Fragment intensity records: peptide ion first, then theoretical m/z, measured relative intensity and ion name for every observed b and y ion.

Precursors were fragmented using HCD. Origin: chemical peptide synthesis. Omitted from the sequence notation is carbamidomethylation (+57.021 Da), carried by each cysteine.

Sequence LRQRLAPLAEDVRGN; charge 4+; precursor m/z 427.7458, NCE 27
(133.061,2) = y1
(190.082,2) = y2
(246.829,1) = b6^3+
(279.180,3) = b7^3+
(280.643,2) = y5^2+
(346.183,12) = y3
(369.740,54) = b6^2+
(418.267,9) = b7^2+
(445.252,26) = y4
(474.809,100) = b8^2+
(506.967,3) = b13^3+
(510.327,81) = b9^2+
(560.279,40) = y5
(574.849,14) = b10^2+
(632.362,11) = b11^2+
(689.321,14) = y6
(760.358,4) = y7

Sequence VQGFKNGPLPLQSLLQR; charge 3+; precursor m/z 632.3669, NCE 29
(175.119,17) = y1
(228.134,51) = b2
(285.156,9) = b3
(303.178,14) = y2
(372.722,6) = y6^2+
(414.722,9) = b8^2+
(416.262,23) = y3
(471.264,6) = b9^2+
(477.790,94) = y8^2+
(519.790,14) = b10^2+
(529.346,11) = y4
(576.332,9) = b11^2+
(616.378,69) = y5
(731.383,14) = b7
(732.438,9) = y13^2+
(744.436,94) = y6
(805.972,6) = y14^2+
(834.483,100) = y15^2+
(857.520,31) = y7
(898.513,11) = y16^2+
(941.520,51) = b9
(954.573,91) = y8
(1151.657,6) = b11
(1221.731,9) = y11
(1335.774,6) = y12

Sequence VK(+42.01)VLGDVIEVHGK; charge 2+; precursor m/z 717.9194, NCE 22
(147.113,2) = y1
(204.134,12) = y2
(270.181,95) = b2
(341.193,19) = y3
(369.250,68) = b3
(440.262,4) = y4
(482.334,28) = b4
(539.355,4) = b5
(569.304,15) = y5
(583.332,10) = y11^2+
(616.356,3) = b11^2+
(654.382,7) = b6
(668.385,19) = y12^2+
(682.388,15) = y6
(753.451,8) = b7
(781.457,13) = y7
(866.535,8) = b8
(896.484,13) = y8
(953.505,68) = y9
(995.577,4) = b9
(1066.589,77) = y10
(1094.646,12) = b10
(1165.658,100) = y11
(1231.704,14) = b11

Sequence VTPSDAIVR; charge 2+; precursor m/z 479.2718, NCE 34
(175.119,11) = y1
(201.123,19) = b2
(274.187,4) = y2
(379.214,73) = y7^2+
(387.271,6) = y3
(429.738,4) = y8^2+
(458.309,35) = y4
(573.336,34) = y5
(660.367,84) = y6
(757.420,100) = y7
(858.468,3) = y8

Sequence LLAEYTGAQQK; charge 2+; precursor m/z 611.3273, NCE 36
(147.113,32) = y1
(227.175,100) = b2
(275.171,28) = y2
(298.213,19) = b3
(403.230,17) = y3
(474.267,24) = y4
(531.289,57) = y5
(632.336,64) = y6
(795.400,49) = y7
(924.442,39) = y8
(995.479,68) = y9

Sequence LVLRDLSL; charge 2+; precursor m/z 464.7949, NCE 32
(132.102,36) = y1
(213.160,15) = b2
(219.134,15) = y2
(597.372,17) = b5
(603.346,17) = y5
(710.456,16) = b6
(716.430,100) = y6
(797.488,22) = b7
(815.499,34) = y7

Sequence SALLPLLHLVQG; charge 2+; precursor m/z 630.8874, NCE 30
(159.076,15) = b2
(204.098,10) = y2
(272.160,100) = b3
(303.166,1) = y3
(385.245,11) = b4
(438.769,11) = y8^2+
(495.311,2) = y9^2+
(553.309,9) = y5
(595.381,1) = b6
(666.393,4) = y6
(779.477,2) = y7
(845.524,2) = b8
(876.530,72) = y8
(958.608,5) = b9
(989.614,8) = y9
(1057.677,6) = b10
(1102.698,2) = y10

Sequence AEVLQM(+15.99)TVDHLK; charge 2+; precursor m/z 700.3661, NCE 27
(147.113,16) = y1
(201.087,77) = b2
(260.197,12) = y2
(300.155,100) = b3
(397.256,20) = y3
(413.239,21) = b4
(494.250,18) = y8^2+
(512.283,26) = y4
(541.298,8) = b5
(550.792,65) = y9^2+
(570.771,3) = b10^2+
(600.326,73) = y10^2+
(611.351,11) = y5
(664.848,9) = y11^2+
(688.333,5) = b6
(712.399,31) = y6
(789.381,3) = b7
(859.434,62) = y7
(888.450,3) = b8
(987.493,70) = y8
(1003.477,4) = b9
(1100.577,48) = y9
(1140.535,10) = b10
(1199.645,13) = y10
(1253.620,10) = b11

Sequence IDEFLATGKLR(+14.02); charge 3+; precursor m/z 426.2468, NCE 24
(189.135,1) = y1
(229.118,11) = b2
(294.695,2) = y5^2+
(302.219,1) = y2
(330.214,4) = y6^2+
(358.161,1) = b3
(386.756,9) = y7^2+
(460.290,18) = y8^2+
(487.335,7) = y4
(505.229,4) = b4
(524.811,32) = y9^2+
(582.325,100) = y10^2+
(588.383,16) = y5
(659.420,22) = y6
(772.504,9) = y7
(919.572,3) = y8

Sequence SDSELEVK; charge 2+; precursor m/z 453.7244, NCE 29
(147.113,40) = y1
(203.066,51) = b2
(246.181,38) = y2
(290.098,4) = b3
(375.224,14) = y3
(488.308,35) = y4
(617.350,16) = y5
(704.383,100) = y6
(819.409,27) = y7

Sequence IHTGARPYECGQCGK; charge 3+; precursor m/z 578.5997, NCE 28
(147.113,1) = y1
(204.134,3) = y2
(251.150,31) = b2
(352.198,4) = b3
(364.165,3) = y3
(663.290,1) = y11^2+
(691.801,18) = y12^2+
(709.276,2) = y6
(742.324,100) = y13^2+
(794.343,2) = b14^2+
(810.854,4) = y14^2+
(1098.434,1) = y9

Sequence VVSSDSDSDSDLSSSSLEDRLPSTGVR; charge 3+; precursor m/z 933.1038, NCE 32
(175.119,14) = y1
(199.144,52) = b2
(286.176,10) = b3
(331.209,2) = y3
(432.257,1) = y4
(443.267,13) = y8^2+
(488.235,3) = b5
(500.780,7) = y9^2+
(616.341,15) = y6
(621.844,2) = y11^2+
(665.360,3) = y12^2+
(690.294,2) = b7
(708.876,6) = y13^2+
(729.425,5) = y7
(752.392,13) = y14^2+
(795.908,34) = y15^2+
(852.450,56) = y16^2+
(885.526,14) = y8
(909.963,19) = y17^2+
(953.479,63) = y18^2+
(1000.553,3) = y9
(1010.993,27) = y19^2+
(1054.509,74) = y20^2+
(1112.022,30) = y21^2+
(1155.538,62) = y22^2+
(1213.052,27) = y23^2+
(1256.568,29) = y24^2+
(1300.084,100) = y25^2+
(1349.618,3) = y26^2+